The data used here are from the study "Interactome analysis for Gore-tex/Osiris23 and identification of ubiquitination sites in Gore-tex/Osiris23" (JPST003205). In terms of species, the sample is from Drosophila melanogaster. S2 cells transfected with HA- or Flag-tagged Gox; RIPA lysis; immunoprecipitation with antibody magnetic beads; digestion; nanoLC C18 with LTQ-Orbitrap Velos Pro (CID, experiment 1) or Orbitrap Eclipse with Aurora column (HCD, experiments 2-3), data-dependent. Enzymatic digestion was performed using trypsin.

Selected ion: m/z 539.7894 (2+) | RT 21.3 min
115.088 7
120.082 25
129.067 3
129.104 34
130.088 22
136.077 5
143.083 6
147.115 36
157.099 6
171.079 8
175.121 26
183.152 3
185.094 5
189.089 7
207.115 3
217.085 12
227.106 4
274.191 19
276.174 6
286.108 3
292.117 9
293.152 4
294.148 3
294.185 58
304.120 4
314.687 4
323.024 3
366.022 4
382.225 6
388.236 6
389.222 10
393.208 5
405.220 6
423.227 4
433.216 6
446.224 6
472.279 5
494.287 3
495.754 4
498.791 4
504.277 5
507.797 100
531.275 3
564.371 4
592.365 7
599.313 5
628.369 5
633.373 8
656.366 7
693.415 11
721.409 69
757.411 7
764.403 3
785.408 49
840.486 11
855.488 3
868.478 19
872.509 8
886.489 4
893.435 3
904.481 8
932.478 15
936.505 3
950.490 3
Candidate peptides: {"AAM[Oxidation]RPIEFK": "firm"}
Mods: oxidation on M3
Calculated mass: 1077.5641 Da
Bond coverage: 6 of 8
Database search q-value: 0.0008
Measured neutral mass: 1077.564 Da
Order not shown by the fragments: M3-R4, P5-I6
Ion assignments: 115.088 a2 | 120.082 F immonium | 129.104 y1-H2O | 130.088 y1-NH3 | 143.083 b2 | 147.115 y1 | 276.174 y2-H2O | 294.185 y2 | 382.225 b4-CH4SO | 393.208 b7²⁺ | 405.220 y3-H2O | 423.227 y3 | 446.224 b4 | 472.279 y8-CH4SO²⁺ | 504.277 y8²⁺ | 507.797 parent-CH4SO²⁺ | 592.365 b6-CH4SO | 628.369 a6 | 633.373 y5 | 656.366 b6 | 721.409 b7-CH4SO | 757.411 a7 | 785.408 b7 | 868.478 b8-CH4SO | 872.509 y7-CH4SO | 904.481 a8 | 932.478 b8 | 936.505 y7